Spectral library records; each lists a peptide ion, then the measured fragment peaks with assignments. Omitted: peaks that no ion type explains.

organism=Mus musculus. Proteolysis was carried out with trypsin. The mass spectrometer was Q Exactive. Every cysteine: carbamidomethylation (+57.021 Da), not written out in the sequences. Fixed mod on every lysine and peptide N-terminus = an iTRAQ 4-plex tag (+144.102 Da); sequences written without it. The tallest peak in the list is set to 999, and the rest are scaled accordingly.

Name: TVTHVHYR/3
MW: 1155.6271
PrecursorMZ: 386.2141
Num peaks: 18
110.071 999 imm H
112.087 46 imm R-NH3
136.076 49 imm Y
145.108 169 tag ion
158.092 70 y1-NH3
175.119 347 y1
218.162 75 a1
238.124 97 y3(2+)
246.156 127 b1
321.155 44 y2-NH3
338.182 165 y2
345.226 81 b2
356.186 19 y5(2+)
428.263 190 b3-H2O
446.273 86 b3
458.215 60 y3-NH3
475.241 201 y3
574.310 102 y4
Probability correct: 99%